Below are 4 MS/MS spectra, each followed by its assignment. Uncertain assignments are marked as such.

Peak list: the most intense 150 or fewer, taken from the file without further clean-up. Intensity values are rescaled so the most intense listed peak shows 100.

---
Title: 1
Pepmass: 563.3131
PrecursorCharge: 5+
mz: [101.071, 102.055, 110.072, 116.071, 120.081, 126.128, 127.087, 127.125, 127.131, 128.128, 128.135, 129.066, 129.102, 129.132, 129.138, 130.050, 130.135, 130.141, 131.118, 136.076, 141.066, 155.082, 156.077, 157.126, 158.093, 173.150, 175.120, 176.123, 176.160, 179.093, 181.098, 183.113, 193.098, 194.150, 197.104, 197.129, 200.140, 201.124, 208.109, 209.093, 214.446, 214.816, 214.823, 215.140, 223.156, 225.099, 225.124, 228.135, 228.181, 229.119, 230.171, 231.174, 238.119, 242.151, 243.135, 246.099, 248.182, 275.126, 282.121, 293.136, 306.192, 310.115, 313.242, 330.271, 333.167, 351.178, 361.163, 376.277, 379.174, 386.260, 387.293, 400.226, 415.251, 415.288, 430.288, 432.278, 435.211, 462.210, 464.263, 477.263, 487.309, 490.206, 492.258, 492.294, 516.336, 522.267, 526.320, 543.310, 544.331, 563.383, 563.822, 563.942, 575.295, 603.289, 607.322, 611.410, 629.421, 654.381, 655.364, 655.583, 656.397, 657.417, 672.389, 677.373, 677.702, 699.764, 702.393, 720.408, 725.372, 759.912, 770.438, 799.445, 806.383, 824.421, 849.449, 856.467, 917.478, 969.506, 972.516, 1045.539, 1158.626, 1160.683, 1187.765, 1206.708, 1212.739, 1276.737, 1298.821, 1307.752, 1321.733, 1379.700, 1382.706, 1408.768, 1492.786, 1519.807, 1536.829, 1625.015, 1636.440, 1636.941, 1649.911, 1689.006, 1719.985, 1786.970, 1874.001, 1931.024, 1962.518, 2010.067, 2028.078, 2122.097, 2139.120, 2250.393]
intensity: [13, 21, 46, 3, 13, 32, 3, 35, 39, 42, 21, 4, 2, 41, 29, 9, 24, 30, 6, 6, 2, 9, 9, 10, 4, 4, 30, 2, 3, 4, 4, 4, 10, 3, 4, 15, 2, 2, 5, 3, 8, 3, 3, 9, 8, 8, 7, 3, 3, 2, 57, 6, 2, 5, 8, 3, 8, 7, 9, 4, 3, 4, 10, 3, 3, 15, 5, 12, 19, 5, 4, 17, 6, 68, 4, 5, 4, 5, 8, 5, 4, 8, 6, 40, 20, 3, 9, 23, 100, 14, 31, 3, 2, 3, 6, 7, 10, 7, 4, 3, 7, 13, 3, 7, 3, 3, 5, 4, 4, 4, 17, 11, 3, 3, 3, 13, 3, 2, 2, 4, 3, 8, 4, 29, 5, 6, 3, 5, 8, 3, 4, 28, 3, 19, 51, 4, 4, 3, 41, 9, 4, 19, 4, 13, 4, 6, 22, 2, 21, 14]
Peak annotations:
m/z 175.120: y(1)+ +R
m/z 492.294: y(4)+ +AFV
m/z 607.322: y(5)+ +D
m/z 720.408: y(6)+ +I
m/z 849.449: y(7)+ +E
m/z 1206.708: y(8)+ +K(+229.16)
m/z 1321.733: y(9)+ +D
m/z 1408.768: y(10)+ +S
m/z 1536.829: y(11)+ +Q
m/z 1649.911: y(12)+ +I
m/z 1786.970: y(13)+ +H
m/z 1874.001: y(14)+ +S
m/z 1931.024: y(15)+ +G
m/z 2028.078: y(16)+ +P
m/z 415.288: b(2)+ +GK(+229.16)
m/z 544.331: b(3)+ +E
m/z 657.417: b(4)+ +L
m/z 158.093: y(1)-NH3+
m/z 702.393: y(6)-H2O+
m/z 1519.807: y(11)-NH3+
m/z 759.912: y(11)-H2O++
m/z 2010.067: y(16)-H2O+
m/z 2139.120: y(17)-NH3+
m/z 526.320: b(3)-H2O+
m/z 387.293: a(2)+
m/z 516.336: a(3)+
m/z 629.421: a(4)+
m/z 127.087: int(PG-CO)
m/z 155.082: int(PG)
m/z 197.104: int(SH-CO)
m/z 201.124: int(ID-CO)
m/z 215.140: int(EL-CO)
m/z 225.099: int(SH)
m/z 225.124: int(EL-H2O)
m/z 229.119: int(ID)
m/z 242.151: int(LQ)
m/z 243.135: int(EL)
m/z 282.121: int(GSH)
m/z 379.174: int(PGSH)
m/z 487.309: int(K(+229.16)E)
m/z 492.258: int(PGSHI)
m/z 101.071: Imm-Q
m/z 102.055: Imm-E
m/z 110.072: Imm-H
m/z 120.081: Imm-F
m/z 230.171: whole tag
m/z 126.128: reporter
m/z 127.125: reporter
m/z 127.131: reporter
m/z 128.128: reporter
m/z 128.135: reporter
m/z 129.132: reporter
m/z 129.138: reporter
m/z 130.135: reporter
m/z 130.141: reporter
m/z 176.123: y(1)+ M+1
m/z 231.174: whole tag M+1
Possible identities:
1. GK(+229.16)ELQPGSHIQSDK(+229.16)EIDAFVR 0.99
Theoretical neutral mass: 2811.5285 Da; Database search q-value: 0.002; Organism: Homo sapiens; Stretches of unproven order: G1-K2, A18-V20

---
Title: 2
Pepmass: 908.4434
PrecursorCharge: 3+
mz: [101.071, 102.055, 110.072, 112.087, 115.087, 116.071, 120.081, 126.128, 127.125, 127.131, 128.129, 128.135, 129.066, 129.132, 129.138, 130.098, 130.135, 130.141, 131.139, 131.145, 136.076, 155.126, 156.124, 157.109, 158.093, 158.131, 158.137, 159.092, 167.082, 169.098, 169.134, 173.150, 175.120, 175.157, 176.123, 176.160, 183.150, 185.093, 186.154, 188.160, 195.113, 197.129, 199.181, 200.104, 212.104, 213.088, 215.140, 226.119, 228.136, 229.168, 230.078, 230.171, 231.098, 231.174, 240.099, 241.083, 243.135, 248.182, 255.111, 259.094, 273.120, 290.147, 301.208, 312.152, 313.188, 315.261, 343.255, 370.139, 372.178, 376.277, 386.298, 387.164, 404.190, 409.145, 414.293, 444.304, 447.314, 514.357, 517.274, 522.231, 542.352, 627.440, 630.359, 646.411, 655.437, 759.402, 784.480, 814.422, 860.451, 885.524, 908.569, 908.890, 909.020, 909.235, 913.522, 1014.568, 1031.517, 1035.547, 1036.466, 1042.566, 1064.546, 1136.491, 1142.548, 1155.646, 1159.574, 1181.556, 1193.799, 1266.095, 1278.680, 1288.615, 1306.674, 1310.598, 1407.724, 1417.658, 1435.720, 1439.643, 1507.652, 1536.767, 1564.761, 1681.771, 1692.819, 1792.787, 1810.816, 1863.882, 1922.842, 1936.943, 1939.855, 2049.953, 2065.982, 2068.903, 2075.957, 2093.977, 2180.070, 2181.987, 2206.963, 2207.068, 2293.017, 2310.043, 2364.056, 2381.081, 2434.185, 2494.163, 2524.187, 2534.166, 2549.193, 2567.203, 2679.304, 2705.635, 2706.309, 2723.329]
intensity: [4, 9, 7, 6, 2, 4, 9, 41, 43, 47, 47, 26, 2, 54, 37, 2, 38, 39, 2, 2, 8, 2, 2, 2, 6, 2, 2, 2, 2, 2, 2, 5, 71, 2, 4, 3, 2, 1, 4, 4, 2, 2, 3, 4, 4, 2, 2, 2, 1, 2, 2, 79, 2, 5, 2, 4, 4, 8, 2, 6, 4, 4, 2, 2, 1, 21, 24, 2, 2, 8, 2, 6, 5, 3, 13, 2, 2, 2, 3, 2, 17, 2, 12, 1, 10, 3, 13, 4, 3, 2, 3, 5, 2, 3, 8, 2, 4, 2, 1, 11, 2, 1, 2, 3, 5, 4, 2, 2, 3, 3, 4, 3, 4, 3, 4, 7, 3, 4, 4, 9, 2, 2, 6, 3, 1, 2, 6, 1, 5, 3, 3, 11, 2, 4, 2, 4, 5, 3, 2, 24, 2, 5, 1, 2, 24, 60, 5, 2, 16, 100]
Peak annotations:
m/z 175.120: y(1)+ +R
m/z 290.147: y(2)+ +D
m/z 404.190: y(3)+ +N
m/z 517.274: y(4)+ +I
m/z 630.359: y(5)+ +L
m/z 759.402: y(6)+ +E
m/z 860.451: y(7)+ +T
m/z 1031.517: y(9)+ +GN
m/z 1159.574: y(10)+ +Q
m/z 1288.615: y(11)+ +E
m/z 1417.658: y(12)+ +E
m/z 1681.771: y(14)+ +LE(+21.98)
m/z 1810.816: y(15)+ +E
m/z 1939.855: y(16)+ +E
m/z 2068.903: y(17)+ +E
m/z 2181.987: y(18)+ +L
m/z 2310.043: y(19)+ +Q
m/z 2381.081: y(20)+ +A
m/z 343.255: b(1)+ +(+229.16)-I
m/z 414.293: b(2)+ +A
m/z 542.352: b(3)+ +Q
m/z 655.437: b(4)+ +L
m/z 784.480: b(5)+ +E
m/z 913.522: b(6)+ +E
m/z 1042.566: b(7)+ +E
m/z 1155.646: b(8)+ +L
m/z 1306.674: b(9)+ +E(+21.98)
m/z 1435.720: b(10)+ +E
m/z 1564.761: b(11)+ +E
m/z 1692.819: b(12)+ +Q
m/z 1863.882: b(14)+ +GN
m/z 2093.977: b(16)+ +TE
m/z 2207.068: b(17)+ +L
m/z 2434.185: b(19)+ +IN
m/z 157.109: y(1)-H2O+
m/z 158.093: y(1)-NH3+
m/z 273.120: y(2)-NH3+
m/z 387.164: y(3)-NH3+
m/z 1142.548: y(10)-NH3+
m/z 1792.787: y(15)-H2O+
m/z 1922.842: y(16)-NH3+
m/z 2293.017: y(19)-NH3+
m/z 2364.056: y(20)-NH3+
m/z 2075.957: b(16)-H2O+
m/z 315.261: a(1)+
m/z 386.298: a(2)+
m/z 514.357: a(3)+
m/z 627.440: a(4)+
m/z 885.524: a(6)+
m/z 1014.568: a(7)+
m/z 1278.680: a(9)+
m/z 1407.724: a(10)+
m/z 1536.767: a(11)+
m/z 2065.982: a(16)+
m/z 2723.329: precursor+
m/z 200.104: int(AQ)
m/z 213.088: int(TE-H2O)
m/z 215.140: int(LE-CO)
m/z 228.136: int(IN)
m/z 230.078: int(ND)
m/z 231.098: int(TE)
m/z 241.083: int(EE-H2O)
m/z 243.135: int(LE)
m/z 259.094: int(EE)
m/z 313.188: int(AQL)
m/z 372.178: int(LEE)
m/z 101.071: Imm-Q
m/z 102.055: Imm-E
m/z 112.087: Imm-R-NH3
m/z 230.171: whole tag
m/z 126.128: reporter
m/z 127.125: reporter
m/z 127.131: reporter
m/z 128.129: reporter
m/z 128.135: reporter
m/z 129.132: reporter
m/z 129.138: reporter
m/z 130.135: reporter
m/z 130.141: reporter
m/z 131.139: reporter
m/z 131.145: reporter
m/z 176.123: y(1)+ M+1
m/z 231.174: whole tag M+1
Possible identities:
1. (+229.16)-IAQLEEELEEEQGNTELINDR and a sodium ion in place of a proton (+21.982 Da), position not fixed by the fragments 0.90
Organism: Homo sapiens

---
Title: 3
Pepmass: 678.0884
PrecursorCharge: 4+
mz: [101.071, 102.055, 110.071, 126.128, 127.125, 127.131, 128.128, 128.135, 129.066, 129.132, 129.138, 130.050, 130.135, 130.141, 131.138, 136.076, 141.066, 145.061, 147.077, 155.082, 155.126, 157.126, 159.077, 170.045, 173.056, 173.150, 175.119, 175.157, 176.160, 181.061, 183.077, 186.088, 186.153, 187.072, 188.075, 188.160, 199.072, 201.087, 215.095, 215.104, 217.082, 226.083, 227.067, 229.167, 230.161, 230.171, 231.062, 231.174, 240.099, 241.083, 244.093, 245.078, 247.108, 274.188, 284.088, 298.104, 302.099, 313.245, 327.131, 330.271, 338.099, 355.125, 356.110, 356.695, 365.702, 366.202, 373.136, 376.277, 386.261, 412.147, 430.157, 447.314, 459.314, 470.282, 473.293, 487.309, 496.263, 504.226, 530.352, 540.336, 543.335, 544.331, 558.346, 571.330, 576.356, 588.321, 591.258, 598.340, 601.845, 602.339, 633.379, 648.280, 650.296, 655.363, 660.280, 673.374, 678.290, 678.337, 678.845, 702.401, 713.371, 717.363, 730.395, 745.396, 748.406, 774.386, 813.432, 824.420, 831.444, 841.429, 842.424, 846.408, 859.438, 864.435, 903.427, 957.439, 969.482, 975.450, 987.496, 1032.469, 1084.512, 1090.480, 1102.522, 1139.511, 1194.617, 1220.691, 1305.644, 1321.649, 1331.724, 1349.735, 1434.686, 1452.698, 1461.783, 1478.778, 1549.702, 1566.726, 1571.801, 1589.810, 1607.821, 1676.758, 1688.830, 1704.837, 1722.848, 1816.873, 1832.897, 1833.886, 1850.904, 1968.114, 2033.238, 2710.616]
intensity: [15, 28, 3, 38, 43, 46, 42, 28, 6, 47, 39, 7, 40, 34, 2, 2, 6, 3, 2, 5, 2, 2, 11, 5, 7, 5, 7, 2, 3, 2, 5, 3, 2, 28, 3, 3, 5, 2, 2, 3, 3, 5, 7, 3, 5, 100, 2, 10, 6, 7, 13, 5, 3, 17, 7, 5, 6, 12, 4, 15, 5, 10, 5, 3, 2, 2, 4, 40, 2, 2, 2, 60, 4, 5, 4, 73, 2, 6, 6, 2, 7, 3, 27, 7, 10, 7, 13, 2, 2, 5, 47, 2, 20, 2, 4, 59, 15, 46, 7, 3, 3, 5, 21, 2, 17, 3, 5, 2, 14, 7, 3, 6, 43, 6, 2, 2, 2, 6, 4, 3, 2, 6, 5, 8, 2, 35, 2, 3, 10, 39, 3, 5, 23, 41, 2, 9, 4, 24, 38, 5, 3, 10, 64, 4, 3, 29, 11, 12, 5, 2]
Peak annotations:
m/z 376.277: y(1)+ +K(+229.16)
m/z 447.314: y(2)+ +A
m/z 576.356: y(3)+ +E
m/z 633.379: y(4)+ +G
m/z 748.406: y(5)+ +D
m/z 1220.691: y(7)+ +K(+229.16)D
m/z 1349.735: y(8)+ +E
m/z 1478.778: y(9)+ +E
m/z 1607.821: y(10)+ +E
m/z 1722.848: y(11)+ +D
m/z 1850.904: y(12)+ +Q
m/z 487.309: b(2)+ +(+229.16)-KE
m/z 558.346: b(3)+ +A
m/z 673.374: b(4)+ +D
m/z 730.395: b(5)+ +G
m/z 365.702: b(5)++
m/z 859.438: b(6)+ +E
m/z 987.496: b(7)+ +Q
m/z 1102.522: b(8)+ +D
m/z 846.408: y(6)-NH3+
m/z 601.845: y(7)-H2O++
m/z 602.339: y(7)-NH3++
m/z 1331.724: y(8)-H2O+
m/z 1589.810: y(10)-H2O+
m/z 1704.837: y(11)-H2O+
m/z 1832.897: y(12)-H2O+
m/z 1833.886: y(12)-NH3+
m/z 470.282: b(2)-NH3+
m/z 540.336: b(3)-H2O+
m/z 655.363: b(4)-H2O+
m/z 713.371: b(5)-NH3+
m/z 356.695: b(5)-H2O++
m/z 841.429: b(6)-H2O+
m/z 969.482: b(7)-H2O+
m/z 1084.512: b(8)-H2O+
m/z 330.271: a(1)+
m/z 459.314: a(2)+
m/z 530.352: a(3)+
m/z 702.401: a(5)+
m/z 831.444: a(6)+
m/z 145.061: int(DG-CO)
m/z 159.077: int(AD-CO)
m/z 173.056: int(DG)
m/z 183.077: int(EA-H2O)
m/z 187.072: int(AD)
m/z 201.087: int(EA)
m/z 217.082: int(DE-CO)
m/z 227.067: int(DE-H2O)
m/z 231.062: int(DD)
m/z 244.093: int(QD)
m/z 245.078: int(DE)
m/z 284.088: int(DGE-H2O)
m/z 302.099: int(DGE)
m/z 355.125: int(EQD-H2O)
m/z 373.136: int(EQD)
m/z 430.157: int(DGEQ)
m/z 473.293: int(K(+229.16)D)
m/z 588.321: int(K(+229.16)DD)
m/z 717.363: int(EK(+229.16)DD)
m/z 745.396: int(EEEK(+229.16))
m/z 101.071: Imm-Q
m/z 102.055: Imm-E
m/z 230.171: whole tag
m/z 126.128: reporter
m/z 127.125: reporter
m/z 127.131: reporter
m/z 128.128: reporter
m/z 128.135: reporter
m/z 129.132: reporter
m/z 129.138: reporter
m/z 130.135: reporter
m/z 130.141: reporter
m/z 131.138: reporter
m/z 188.075: int(AD) M+1
m/z 231.174: whole tag M+1
Possible identities:
1. (+229.16)-KEADGEQDEEEK(+229.16)DDGEAK(+229.16) 0.55
2. K(+229.16)EADGEQDEEEK(+229.16)DDGEAK(+229.16) 0.45
The fragments leave the site open.
Organism: Homo sapiens

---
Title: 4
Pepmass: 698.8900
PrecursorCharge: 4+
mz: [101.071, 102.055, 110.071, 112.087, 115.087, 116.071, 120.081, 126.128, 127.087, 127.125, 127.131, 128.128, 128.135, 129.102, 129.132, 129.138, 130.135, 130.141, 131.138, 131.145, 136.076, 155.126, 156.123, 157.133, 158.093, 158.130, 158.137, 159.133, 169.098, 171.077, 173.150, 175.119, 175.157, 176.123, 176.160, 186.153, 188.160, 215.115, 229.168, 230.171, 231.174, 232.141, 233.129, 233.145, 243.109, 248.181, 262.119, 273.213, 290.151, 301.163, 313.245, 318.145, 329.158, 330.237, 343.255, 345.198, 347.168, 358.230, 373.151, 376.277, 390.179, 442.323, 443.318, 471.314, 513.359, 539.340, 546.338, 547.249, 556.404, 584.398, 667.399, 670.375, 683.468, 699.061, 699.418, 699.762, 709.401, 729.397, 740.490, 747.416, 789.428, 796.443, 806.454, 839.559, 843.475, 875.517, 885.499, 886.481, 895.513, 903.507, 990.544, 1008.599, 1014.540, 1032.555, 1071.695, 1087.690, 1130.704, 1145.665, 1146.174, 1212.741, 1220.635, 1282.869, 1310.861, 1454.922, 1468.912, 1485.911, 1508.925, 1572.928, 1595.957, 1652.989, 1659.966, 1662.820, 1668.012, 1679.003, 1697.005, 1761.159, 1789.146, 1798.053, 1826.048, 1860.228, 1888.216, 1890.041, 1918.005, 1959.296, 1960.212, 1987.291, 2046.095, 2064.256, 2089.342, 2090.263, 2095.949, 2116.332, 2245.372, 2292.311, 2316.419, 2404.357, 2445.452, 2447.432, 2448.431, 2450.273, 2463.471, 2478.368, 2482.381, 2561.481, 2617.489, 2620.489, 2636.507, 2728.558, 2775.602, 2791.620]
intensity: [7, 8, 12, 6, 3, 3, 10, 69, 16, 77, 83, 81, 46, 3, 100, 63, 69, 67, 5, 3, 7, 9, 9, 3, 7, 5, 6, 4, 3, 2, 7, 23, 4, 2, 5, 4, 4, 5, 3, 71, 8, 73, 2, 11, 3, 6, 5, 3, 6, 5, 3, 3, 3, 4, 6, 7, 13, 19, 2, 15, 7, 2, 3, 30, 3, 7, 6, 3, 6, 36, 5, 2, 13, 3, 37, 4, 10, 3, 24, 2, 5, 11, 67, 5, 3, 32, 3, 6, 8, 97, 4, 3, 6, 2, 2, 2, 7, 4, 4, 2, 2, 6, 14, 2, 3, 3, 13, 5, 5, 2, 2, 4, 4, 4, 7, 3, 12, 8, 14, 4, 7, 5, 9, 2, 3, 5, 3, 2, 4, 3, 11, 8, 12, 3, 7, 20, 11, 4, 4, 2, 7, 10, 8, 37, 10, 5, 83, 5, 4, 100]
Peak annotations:
m/z 376.277: y(1)+ +K(+229.16)
m/z 875.517: y(5)+
m/z 990.544: y(6)+ +D
m/z 1662.820: y(13)+
m/z 2450.273: y(18)+
m/z 343.255: b(1)+ +(+229.16)-L
m/z 442.323: b(2)+ +V
m/z 513.359: b(3)+ +A
m/z 1130.704: b(6)+ +MEK(+229.16)
m/z 1918.005: b(14)+
m/z 102.055: Imm-E
m/z 112.087: Imm-R-NH3
m/z 230.171: whole tag
m/z 126.128: reporter
m/z 127.125: reporter
m/z 127.131: reporter
m/z 128.128: reporter
m/z 128.135: reporter
m/z 129.132: reporter
m/z 129.138: reporter
m/z 130.135: reporter
m/z 130.141: reporter
m/z 131.138: reporter
m/z 131.145: reporter
m/z 231.174: whole tag M+1
Possible identities:
1. (+229.16)-LVAMEK(+229.16)PASTNSDDVRDEK(+229.16) 0.25

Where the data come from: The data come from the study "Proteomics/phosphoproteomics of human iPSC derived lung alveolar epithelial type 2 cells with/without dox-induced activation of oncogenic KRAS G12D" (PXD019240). Sample source (organism): Homo sapiens. Enzyme: trypsin. Spectra were acquired on Q Exactive HF-X. The software merged each recognised isotope cluster into one peak at charge 1.